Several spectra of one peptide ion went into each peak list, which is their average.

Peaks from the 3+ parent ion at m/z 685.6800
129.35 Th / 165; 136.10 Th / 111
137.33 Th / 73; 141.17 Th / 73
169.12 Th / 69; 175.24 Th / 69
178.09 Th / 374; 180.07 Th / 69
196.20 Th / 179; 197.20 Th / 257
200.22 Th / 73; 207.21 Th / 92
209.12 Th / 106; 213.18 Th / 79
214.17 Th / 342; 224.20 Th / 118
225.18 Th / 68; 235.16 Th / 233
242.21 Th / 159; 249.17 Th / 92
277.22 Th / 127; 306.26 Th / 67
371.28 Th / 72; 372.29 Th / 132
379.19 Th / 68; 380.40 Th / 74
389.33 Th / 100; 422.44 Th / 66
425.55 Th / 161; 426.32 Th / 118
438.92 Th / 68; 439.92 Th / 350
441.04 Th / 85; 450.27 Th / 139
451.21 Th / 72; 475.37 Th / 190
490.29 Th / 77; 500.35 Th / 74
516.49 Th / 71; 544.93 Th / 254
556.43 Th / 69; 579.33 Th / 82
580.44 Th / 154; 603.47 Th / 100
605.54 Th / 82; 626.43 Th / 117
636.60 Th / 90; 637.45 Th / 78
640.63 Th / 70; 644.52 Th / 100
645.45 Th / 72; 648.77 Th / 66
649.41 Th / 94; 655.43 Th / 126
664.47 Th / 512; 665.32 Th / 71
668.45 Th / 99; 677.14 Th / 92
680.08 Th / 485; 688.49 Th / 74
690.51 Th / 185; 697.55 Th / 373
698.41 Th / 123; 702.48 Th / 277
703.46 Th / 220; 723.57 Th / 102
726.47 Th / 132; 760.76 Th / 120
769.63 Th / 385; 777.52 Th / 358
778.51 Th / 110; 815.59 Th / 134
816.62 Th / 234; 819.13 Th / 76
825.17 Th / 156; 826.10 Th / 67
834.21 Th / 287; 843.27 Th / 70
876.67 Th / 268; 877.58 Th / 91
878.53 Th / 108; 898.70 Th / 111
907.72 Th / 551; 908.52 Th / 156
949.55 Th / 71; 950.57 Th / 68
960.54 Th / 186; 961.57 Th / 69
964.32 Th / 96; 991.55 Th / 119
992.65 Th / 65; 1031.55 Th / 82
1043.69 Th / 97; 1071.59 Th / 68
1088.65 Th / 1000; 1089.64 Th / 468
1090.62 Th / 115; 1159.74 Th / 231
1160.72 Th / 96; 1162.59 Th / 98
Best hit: QLFEGSPHAPDVSSSNVRK - 0.99
Mods: none
Formula: C88H139N27O30
Residues the ladder does not order: G5-S6, P7-H8, N16-K19
Fragment matches: 1088.65: y10, 907.72: y17^2+, 680.08: prec-H2O^3+, 1089.64: y10 M+1, 769.63: y15^2+, 697.55: y13^2+, 777.52: y7, 214.17: a2, 834.21: y16^2+, 876.67: y8, 544.93: y10^2+, 1159.74: y11, 475.37: b9-H2O^2+, 690.51: y6, 242.21: b2, 580.44: y11^2+, 372.29: b3-NH3, 991.55: y9, 224.20: b2-H2O, 778.51: y7 M+1, 878.53: b8-H2O, 389.33: b3, 603.47: y5, 1160.72: y11 M+1, 964.32: y18^2+, 877.58: y8 M+1, 688.49: y13-H2O^2+, 500.35: b4-H2O, 371.28: b3-H2O, 516.49: y4, 949.55: b9-H2O, 438.92: y8^2+, 992.65: y9 M+1

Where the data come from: Species: Zea mays. These are HCD spectra. Fragment tolerance: 0.5 m/z.